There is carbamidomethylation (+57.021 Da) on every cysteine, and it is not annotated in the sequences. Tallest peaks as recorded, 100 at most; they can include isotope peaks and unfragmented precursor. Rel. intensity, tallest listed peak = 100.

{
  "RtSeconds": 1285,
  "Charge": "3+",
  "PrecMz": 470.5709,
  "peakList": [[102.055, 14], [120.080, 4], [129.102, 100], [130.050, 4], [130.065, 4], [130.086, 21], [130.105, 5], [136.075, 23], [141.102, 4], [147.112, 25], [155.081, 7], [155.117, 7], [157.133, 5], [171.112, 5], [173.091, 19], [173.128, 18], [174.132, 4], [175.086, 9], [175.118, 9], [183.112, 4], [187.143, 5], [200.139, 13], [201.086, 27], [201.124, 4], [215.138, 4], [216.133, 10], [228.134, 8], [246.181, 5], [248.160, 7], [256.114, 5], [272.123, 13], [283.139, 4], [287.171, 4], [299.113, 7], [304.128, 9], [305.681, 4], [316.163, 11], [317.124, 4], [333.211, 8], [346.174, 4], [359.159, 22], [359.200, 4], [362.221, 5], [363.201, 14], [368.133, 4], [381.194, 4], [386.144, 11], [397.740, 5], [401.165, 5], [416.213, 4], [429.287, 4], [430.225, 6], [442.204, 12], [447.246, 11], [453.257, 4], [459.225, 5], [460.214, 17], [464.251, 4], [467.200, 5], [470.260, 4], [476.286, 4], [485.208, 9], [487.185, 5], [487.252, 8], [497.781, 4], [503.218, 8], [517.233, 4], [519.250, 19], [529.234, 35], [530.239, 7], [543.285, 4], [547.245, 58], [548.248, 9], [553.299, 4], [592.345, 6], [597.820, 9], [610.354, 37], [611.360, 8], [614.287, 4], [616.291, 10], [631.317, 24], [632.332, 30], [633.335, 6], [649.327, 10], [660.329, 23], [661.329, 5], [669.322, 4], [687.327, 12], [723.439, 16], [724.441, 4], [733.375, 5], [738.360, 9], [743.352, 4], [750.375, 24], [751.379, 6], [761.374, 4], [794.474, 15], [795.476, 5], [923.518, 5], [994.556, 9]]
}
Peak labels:
129.102  y1-18
130.086  y1-17
147.112  y1
246.181  y2
316.163  y5-18^2+
333.211  y3
381.194  b7^2+
430.225  y4-17
442.204  b4-18
460.214  b4
519.250  a5
529.234  b5-18
530.239  b5-18 isotope
547.245  b5
548.248  b5 isotope
631.317  y5-18
632.332  a6
633.335  a6 isotope
649.327  y5
660.329  b6
661.329  b6 isotope
750.375  y6
751.379  y6 isotope
761.374  b7
Putative peptide: RSDTSLTW(+15.99)NSVK
Probability: 75%
Neutral mass: 1408.691 Da

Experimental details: Organisms in this study: Mycobacterium tuberculosis and Homo sapiens. Sample details: extract: FASP tryptic digest. Digestion: trypsin. Spectra from Q Exactive, fragmentation method HCD.